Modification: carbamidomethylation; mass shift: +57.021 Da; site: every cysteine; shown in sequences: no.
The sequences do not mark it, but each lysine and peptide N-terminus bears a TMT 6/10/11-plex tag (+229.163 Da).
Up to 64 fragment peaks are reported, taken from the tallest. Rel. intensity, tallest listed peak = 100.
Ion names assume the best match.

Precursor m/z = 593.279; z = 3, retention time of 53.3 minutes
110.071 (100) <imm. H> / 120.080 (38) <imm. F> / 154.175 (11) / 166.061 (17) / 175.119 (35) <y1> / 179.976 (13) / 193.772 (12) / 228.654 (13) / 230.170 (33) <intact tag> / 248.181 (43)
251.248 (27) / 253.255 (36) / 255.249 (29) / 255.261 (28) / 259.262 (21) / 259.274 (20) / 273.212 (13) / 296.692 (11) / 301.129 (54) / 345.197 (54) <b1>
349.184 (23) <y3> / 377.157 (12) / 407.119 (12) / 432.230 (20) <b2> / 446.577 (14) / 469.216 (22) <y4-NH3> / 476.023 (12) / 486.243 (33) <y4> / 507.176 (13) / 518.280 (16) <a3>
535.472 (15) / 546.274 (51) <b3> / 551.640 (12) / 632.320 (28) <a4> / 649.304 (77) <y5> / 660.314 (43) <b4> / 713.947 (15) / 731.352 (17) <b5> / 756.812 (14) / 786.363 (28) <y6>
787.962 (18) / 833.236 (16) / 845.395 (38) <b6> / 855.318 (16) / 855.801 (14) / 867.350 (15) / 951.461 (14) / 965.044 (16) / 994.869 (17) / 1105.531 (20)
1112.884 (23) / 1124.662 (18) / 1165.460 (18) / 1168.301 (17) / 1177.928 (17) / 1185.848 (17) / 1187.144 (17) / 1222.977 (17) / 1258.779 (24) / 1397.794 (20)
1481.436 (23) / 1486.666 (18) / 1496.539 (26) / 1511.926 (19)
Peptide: N[Deamidated]SNNANFHYHSSR (confidence 0.99)
Formula: C72[13C]4H109N24[15N]O25 | Calculated mass: 1776.8131 Da | Matched intensity: 42% | Backbone bonds with an ion: 11 of 12 | Source protein: Uncharacterized protein (MGAL_10B060635, A0A8B6GB76) | Protein positions: 401-413 | Species: Mytilus galloprovincialis | Neutral mass: 1776.815 Da

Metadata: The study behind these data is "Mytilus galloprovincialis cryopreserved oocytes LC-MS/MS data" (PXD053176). Sample source (organism): Mytilus galloprovincialis. Conditions of this sample: material: oocytes; multiplexed conditions: seawater control, DMSO 1.5 M, ethylene glycol 1.5 M, each cryoprotectant with flash freezing or monitored slow freezing; fraction: 8. The protein sample was treated with trypsin for digestion. Note that the instrument was LTQ Orbitrap Elite.